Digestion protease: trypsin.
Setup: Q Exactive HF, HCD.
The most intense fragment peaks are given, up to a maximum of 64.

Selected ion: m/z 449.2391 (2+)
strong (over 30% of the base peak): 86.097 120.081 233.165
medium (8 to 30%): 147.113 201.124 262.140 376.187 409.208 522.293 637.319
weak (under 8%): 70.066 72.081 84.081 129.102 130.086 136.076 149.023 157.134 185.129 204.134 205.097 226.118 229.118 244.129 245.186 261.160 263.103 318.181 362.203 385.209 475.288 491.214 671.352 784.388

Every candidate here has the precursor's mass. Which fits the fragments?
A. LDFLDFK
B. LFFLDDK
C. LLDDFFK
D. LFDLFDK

D fits best.

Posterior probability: 0.99
Marked peaks:
86.097	imm(L/I)
120.081	imm(F)
233.165	a2
637.319	y5
262.140	y2
409.208	y3
376.187	b3
522.293	y4
201.124	internal-DL-CO
147.113	y1
261.160	b2
784.388	y6
229.118	internal-DL
129.102	y1-H2O
263.103	internal-FD
130.086	y1-NH3
84.081	imm(K-NH3)
244.129	y2-H2O
491.214	internal-DLFD